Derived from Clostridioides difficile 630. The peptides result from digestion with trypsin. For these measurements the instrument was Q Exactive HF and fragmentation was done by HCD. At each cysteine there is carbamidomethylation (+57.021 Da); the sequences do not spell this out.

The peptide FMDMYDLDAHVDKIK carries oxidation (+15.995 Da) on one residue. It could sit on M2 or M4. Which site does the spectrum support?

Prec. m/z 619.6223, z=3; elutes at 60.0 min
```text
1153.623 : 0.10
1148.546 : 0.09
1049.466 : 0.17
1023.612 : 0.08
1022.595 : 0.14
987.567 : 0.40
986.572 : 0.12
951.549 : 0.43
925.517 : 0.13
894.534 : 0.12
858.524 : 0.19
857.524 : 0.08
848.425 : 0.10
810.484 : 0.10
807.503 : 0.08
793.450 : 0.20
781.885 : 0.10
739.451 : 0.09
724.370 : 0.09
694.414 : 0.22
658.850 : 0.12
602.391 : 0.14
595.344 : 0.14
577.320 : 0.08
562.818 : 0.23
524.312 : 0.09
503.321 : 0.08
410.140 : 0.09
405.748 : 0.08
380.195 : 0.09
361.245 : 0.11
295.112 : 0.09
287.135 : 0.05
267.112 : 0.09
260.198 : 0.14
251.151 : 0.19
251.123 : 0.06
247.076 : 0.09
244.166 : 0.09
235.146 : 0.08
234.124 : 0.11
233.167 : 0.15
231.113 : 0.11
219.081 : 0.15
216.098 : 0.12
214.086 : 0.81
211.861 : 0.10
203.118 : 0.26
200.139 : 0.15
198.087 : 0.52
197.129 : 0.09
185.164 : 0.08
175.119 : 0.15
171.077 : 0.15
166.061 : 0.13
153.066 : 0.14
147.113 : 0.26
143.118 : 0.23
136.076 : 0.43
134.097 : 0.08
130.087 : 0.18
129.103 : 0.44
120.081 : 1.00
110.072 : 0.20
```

M2 carries the modification: FM(ox)DMYDLDAHVDKIK. With the modification on M2 there is a fit to b2 at 295.112, y12++ at 724.370 and y13++ at 781.885; with it on M4 there is not.

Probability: 99%
Peaks accounted for: 110.072 [immonium H], 120.081 [immonium F], 129.103 [y1-H2O], 130.087 [y1-NH3], 136.076 [immonium Y], 147.113 [y1], 231.113 [b2-CH4SO], 260.198 [y2], 295.112 [b2], 405.748 [y7++], 410.140 [b3], 503.321 [y4], 577.320 [y10++], 602.391 [y5], 658.850 [y11++], 724.370 [y12++], 739.451 [y6], 781.885 [y13++], 810.484 [y7], 925.517 [y8], 1153.623 [y10]
Probably mixed in: GSAAGSIVAYTLK, charge 2, m/z 619.34; its peaks: 216.098 [b3], 287.135 [b4], 361.245 [y3], 524.312 [y4], 595.344 [y5], 694.414 [y6], 807.503 [y7], 894.534 [y8], 951.549 [y9], 1022.595 [y10]